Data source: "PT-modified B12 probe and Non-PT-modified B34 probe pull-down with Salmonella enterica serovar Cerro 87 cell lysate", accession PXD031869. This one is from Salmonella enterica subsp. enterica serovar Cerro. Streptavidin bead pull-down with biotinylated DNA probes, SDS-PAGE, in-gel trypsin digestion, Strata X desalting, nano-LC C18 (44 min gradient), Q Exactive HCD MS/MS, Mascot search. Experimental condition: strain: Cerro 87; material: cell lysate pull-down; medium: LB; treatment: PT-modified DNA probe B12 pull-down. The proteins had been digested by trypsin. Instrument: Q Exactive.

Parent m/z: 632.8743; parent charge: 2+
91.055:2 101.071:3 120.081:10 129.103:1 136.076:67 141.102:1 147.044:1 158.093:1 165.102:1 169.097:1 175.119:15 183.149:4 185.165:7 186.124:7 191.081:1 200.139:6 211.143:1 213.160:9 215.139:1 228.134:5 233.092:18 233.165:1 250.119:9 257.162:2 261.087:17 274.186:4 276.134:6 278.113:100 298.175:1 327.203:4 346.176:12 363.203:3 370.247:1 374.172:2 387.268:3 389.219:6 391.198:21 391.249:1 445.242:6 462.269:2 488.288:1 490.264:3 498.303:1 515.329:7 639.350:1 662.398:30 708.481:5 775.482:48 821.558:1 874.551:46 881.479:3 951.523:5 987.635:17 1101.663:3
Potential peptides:
  YNIVIFQLVR (prob. 0.99)
Modified residues: none
Monoisotopic mass: 1263.7339 Da
Cleavages seen: 8 of 9
Precursor neutral mass: 1263.734 Da
Explained peaks:
Imm-Q	101.071
Imm-F	120.081
Imm-Y	136.076
y1-NH3	158.093
y1	175.119
IV-CO internal	185.165
NI-CO internal	200.139
IV internal	213.160
NI internal	228.134
a2	250.119
y2-NH3	257.162
b2-NH3	261.087
y2	274.186
FQ internal	276.134
b2	278.113
NIV internal	327.203
a3	363.203
y3-NH3	370.247
b3-NH3	374.172
y3	387.268
IFQ internal	389.219
b3	391.198
a4	462.269
VIFQ internal	488.288
b4	490.264
y4-NH3	498.303
y4	515.329
y5	662.398
y6	775.482
y7	874.551
y8	987.635